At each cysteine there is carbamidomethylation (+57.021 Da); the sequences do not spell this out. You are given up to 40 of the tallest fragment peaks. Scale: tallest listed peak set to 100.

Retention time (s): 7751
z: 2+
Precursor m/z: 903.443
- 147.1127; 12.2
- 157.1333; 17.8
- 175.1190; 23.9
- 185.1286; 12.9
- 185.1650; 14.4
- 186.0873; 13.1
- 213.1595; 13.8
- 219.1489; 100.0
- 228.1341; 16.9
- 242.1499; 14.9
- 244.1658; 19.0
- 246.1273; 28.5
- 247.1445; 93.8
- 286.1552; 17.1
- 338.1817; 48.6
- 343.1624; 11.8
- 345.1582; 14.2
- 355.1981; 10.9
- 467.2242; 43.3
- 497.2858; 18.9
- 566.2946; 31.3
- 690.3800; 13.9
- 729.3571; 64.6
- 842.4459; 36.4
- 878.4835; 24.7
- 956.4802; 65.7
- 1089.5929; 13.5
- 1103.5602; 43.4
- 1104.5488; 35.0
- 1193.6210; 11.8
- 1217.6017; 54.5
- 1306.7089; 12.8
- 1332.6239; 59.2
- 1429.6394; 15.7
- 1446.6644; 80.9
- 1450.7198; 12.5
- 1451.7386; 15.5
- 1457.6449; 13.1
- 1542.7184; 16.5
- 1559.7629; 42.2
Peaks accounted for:
175.1190,y1
338.1817,y2
467.2242,y3
566.2946,y4
729.3571,y5
842.4459,y6
956.4802,y7
1103.5602,y8
1217.6017,y9
1332.6239,y10
1446.6644,y11
1559.7629,y12
247.1445,b2
1429.6394,y11-17
1542.7184,y12-17
1450.7198,b12-18
219.1489,a2
185.1650,internal VL-28
213.1595,internal VL
228.1341,internal LN
343.1624,internal LND
Putative IDs: {"FVLNDNFNLYVEYR": "99%"}
Mods: none
Calculated mass: 1804.8784 Da
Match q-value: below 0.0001
From protein: Porin (B9G79_16185, A0A1Z3NC22)
Organism: Bdellovibrio bacteriovorus
Observed mass: 1804.871 Da
Stretches of unproven order: F1-V2

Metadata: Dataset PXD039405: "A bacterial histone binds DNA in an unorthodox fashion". Recorded for this sample: organism: Bdellovibrio bacteriovorus; material: cells; extract: whole cell extract; method: Q Exactive, HCD, 120 min gradient. The protease used was trypsin. The fragments were produced by HCD.